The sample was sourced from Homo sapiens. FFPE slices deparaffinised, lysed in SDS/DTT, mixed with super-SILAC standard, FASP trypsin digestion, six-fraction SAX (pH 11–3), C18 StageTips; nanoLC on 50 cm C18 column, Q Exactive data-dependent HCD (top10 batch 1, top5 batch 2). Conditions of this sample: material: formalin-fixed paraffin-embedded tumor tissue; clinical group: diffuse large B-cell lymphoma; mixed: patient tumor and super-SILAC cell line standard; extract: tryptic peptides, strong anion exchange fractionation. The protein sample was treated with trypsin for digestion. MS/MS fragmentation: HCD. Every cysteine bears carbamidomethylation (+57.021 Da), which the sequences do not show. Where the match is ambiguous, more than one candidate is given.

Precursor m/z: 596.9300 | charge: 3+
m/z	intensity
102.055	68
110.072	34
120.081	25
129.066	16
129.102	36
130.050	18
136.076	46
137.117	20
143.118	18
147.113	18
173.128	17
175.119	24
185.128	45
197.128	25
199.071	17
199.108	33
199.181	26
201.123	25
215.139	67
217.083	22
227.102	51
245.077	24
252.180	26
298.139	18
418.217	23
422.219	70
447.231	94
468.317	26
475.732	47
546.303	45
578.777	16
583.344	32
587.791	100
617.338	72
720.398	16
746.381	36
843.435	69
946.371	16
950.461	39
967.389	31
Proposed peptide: LAEDEGDSEPEAVGQSR
How sure: probable, 90%
Formula: C71H113N21O33
Backbone bonds with an ion: 7 of 16
From protein: Tyrosine-protein kinase BAZ1B (BAZ1B, Q9UIG0)
Position in protein: 1461-1477
Protein's organism: Homo sapiens
Observed mass: 1787.768 Da
Stretches of unproven order: L1-A2, E3-E9, G14-S16
Explained peaks: imm(E) (102.06), y1 (175.12), b2 (185.13), int. PEA (298.14), y8++ (422.22), y4 (447.23), y5 (546.30), y6 (617.34), y7 (746.38), y8 (843.44), b9 (946.37)